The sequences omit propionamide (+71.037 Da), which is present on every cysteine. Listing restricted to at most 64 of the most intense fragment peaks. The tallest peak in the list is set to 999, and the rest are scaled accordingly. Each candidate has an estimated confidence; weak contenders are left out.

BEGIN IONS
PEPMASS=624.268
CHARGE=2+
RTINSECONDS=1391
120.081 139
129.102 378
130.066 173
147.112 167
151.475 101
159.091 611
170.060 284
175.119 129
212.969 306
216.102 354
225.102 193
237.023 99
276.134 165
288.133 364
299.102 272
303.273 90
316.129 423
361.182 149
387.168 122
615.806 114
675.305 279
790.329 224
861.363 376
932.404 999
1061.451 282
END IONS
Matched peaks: 932.404: y9+; 159.091: Imm-W; 316.129: b2+; 861.363: y8+; 288.133: a2+; 1061.451: y10+; 675.305: y6+; 790.329: y7+; 361.182: y3+; 175.119: y1+; 387.168: b3+
Top candidate: WEAADNAEGER (prob. 99%)
Chemical formula: C51H74N16O21; Monoisotopic mass: 1246.5214 Da; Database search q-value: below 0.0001; Neutral mass: 1246.521 Da; Order not fixed by the main ion series: N6-E8, G9-E10

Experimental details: Taxon: Bos taurus. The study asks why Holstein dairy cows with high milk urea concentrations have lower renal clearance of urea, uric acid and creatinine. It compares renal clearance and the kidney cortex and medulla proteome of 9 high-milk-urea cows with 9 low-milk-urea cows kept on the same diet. Recorded for this sample: strain: German Holstein; material: kidney cortex and medulla; medium: total mixed ration, 15% crude protein. Digestion was done with trypsin. Analysis was carried out on Q Exactive HF.